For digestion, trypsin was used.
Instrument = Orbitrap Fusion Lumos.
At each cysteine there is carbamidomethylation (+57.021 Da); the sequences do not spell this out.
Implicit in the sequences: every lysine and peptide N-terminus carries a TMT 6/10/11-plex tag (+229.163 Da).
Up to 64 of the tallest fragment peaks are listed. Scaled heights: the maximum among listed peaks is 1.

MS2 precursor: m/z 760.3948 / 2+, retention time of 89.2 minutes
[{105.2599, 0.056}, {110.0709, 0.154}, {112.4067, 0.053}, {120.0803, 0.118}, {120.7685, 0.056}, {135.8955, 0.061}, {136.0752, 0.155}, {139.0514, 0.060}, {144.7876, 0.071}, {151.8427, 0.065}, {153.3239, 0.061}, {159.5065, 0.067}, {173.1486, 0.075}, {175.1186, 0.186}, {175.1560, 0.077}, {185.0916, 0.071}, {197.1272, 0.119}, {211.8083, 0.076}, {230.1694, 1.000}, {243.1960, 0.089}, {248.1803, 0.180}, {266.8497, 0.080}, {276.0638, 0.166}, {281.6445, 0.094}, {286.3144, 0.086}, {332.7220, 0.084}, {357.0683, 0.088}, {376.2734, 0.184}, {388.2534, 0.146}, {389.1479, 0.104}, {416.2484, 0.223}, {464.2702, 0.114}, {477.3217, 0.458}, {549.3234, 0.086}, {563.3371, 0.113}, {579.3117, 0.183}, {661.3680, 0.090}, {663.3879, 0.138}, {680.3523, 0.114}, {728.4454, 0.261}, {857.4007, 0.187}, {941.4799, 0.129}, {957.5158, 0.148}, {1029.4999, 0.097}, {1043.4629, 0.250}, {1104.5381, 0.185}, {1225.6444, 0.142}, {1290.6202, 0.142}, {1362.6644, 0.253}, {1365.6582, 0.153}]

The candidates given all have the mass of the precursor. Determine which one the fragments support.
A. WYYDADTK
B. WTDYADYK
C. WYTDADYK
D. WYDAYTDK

Option A. Ion matches (b and y): 9 for A, 3 for B, 6 for C and 6 for D.

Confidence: 99%
Fragment assignments:
| m/z | ion |
|---|---|
| 230.1694 | cleaved tag |
| 477.3217 | y2 |
| 1043.4629 | b6 |
| 416.2484 | b1 |
| 857.4007 | b4 |
| 1104.5381 | y7 |
| 376.2734 | y1 |
| 579.3117 | b2 |
| 136.0752 | imm(Y) |
| 388.2534 | a1 |
| 663.3879 | y4 |
| 941.4799 | y6 |